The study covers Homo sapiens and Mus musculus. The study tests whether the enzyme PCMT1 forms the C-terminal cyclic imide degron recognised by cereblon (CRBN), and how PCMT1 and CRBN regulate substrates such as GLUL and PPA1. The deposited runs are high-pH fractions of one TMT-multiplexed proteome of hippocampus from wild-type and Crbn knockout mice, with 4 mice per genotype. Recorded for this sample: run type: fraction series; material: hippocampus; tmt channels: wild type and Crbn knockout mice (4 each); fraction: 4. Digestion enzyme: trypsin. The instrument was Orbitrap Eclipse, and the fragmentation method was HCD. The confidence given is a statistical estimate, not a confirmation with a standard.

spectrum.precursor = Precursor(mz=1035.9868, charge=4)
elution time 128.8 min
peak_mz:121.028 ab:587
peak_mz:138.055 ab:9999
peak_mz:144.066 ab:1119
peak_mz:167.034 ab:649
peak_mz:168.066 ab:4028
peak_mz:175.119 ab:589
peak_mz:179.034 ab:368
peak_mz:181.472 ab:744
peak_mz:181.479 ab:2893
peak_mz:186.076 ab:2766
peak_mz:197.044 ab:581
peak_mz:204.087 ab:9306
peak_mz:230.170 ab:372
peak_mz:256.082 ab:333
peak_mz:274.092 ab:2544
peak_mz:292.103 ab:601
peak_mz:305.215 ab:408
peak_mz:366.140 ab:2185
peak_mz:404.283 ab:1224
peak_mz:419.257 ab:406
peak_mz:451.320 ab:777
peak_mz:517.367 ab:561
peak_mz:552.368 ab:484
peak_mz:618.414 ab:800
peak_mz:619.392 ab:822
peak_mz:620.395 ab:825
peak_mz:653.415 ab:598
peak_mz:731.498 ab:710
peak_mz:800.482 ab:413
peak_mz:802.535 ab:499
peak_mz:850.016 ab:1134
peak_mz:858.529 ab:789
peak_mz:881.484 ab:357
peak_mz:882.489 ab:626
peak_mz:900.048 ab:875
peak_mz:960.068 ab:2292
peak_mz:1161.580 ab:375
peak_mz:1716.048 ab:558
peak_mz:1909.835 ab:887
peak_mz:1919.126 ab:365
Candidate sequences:
1) (+304.21)-VLTLANFTTK(+304.21) carrying about 2425 Da of N-glycan of unsettled composition: 90%
Neutral mass: 4139.918 Da
Matched peaks:
peak_mz:121.028 ab:587 label:?
peak_mz:138.055 ab:9999 label:ox HexNAc fragment
peak_mz:144.066 ab:1119 label:ox HexNAc fragment
peak_mz:167.034 ab:649 label:?
peak_mz:168.066 ab:4028 label:ox HexNAc-2H2O
peak_mz:175.119 ab:589 label:?
peak_mz:179.034 ab:368 label:?
peak_mz:181.472 ab:744 label:?
peak_mz:181.479 ab:2893 label:?
peak_mz:186.076 ab:2766 label:ox HexNAc-H2O
peak_mz:197.044 ab:581 label:?
peak_mz:204.087 ab:9306 label:ox HexNAc
peak_mz:230.170 ab:372 label:?
peak_mz:256.082 ab:333 label:?
peak_mz:274.092 ab:2544 label:ox NeuAc-H2O
peak_mz:292.103 ab:601 label:ox NeuAc
peak_mz:305.215 ab:408 label:tag ion
peak_mz:366.140 ab:2185 label:ox HexHexNAc
peak_mz:404.283 ab:1224 label:b1
peak_mz:419.257 ab:406 label:?
peak_mz:451.320 ab:777 label:y1
peak_mz:517.367 ab:561 label:b2
peak_mz:552.368 ab:484 label:y2
peak_mz:618.414 ab:800 label:b3
peak_mz:619.392 ab:822 label:?
peak_mz:620.395 ab:825 label:?
peak_mz:653.415 ab:598 label:y3
peak_mz:731.498 ab:710 label:b4
peak_mz:800.482 ab:413 label:y4
peak_mz:802.535 ab:499 label:b5
peak_mz:850.016 ab:1134 label:?
peak_mz:858.529 ab:789 label:Y0++
peak_mz:881.484 ab:357 label:?
peak_mz:882.489 ab:626 label:?
peak_mz:900.048 ab:875 label:?
peak_mz:960.068 ab:2292 label:Y1++
peak_mz:1161.580 ab:375 label:?
peak_mz:1716.048 ab:558 label:Y0
peak_mz:1909.835 ab:887 label:?
peak_mz:1919.126 ab:365 label:Y1